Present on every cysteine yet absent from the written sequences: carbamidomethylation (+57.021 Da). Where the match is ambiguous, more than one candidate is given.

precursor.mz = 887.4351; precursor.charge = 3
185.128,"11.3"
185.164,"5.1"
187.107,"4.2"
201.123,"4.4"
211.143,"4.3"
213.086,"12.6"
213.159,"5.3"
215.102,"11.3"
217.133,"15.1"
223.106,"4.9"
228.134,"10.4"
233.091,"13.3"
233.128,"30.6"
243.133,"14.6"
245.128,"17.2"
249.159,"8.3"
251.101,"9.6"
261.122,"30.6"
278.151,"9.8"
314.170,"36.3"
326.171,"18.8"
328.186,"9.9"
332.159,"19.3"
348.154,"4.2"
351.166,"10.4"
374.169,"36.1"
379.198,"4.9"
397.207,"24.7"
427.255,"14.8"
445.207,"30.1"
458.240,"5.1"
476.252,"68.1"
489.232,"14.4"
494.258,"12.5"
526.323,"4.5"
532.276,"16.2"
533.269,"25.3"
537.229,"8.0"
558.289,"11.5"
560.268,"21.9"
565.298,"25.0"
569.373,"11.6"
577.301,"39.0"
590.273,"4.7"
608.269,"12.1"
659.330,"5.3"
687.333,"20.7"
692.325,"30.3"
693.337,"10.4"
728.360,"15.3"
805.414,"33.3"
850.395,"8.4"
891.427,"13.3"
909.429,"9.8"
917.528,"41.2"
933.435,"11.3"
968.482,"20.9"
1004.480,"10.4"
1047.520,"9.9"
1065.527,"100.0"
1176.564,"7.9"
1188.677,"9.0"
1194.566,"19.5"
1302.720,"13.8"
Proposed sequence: YSVPDLAYPFEALEPYIDTPTMK
Confidence: 99%
Could also be: nothing close
Formula: C125H182N24O38S
Explained intensity: 72%
Bonds covered: 11 of 22
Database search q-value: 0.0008
Protein match: Superoxide dismutase (PTTT1_LOCUS13902, A0A8J9S3M0)
Location: 2-24
Precursor neutral mass: 2659.283 Da
Cleavage: one end was not made by the enzyme
What each peak is: 185.13 = int. LA; 187.11 = int. SV; 213.09 = int. PD; 217.13 = int. PF-CO; 223.11 = a2; 233.09 = b2-H2O; 243.13 = int. LE; 245.13 = int. PF; 251.10 = b2; 261.12 = y2-NH3; 278.15 = y2; 314.17 = int. EAL; 326.17 = int. PDL; 332.16 = b3-H2O; 348.15 = int. FEA; 374.17 = int. PFE; 379.20 = y3; 397.21 = int. PDLA; 445.21 = int. PFEA; 458.24 = y4-H2O; 476.25 = y4; 489.23 = int. PYID; 533.27 = y9 2+; 537.23 = int. YPFE; 558.29 = int. PFEAL; 560.27 = y5-NH3; 577.30 = y5; 687.33 = int. PFEALE; 692.33 = y6; 728.36 = b7-H2O; 805.41 = y7; 891.43 = b8-H2O; 909.43 = b8; 968.48 = y8; 1047.52 = y9-H2O; 1065.53 = y9; 1176.56 = y10-H2O; 1194.57 = y10

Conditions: The analysed material came from Phaeodactylum tricornutum. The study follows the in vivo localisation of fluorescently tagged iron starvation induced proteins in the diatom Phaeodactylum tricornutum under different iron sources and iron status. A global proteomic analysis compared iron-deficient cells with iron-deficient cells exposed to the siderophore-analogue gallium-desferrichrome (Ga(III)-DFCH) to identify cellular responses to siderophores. Peptides were generated by digestion with trypsin. MS used: Q Exactive Plus.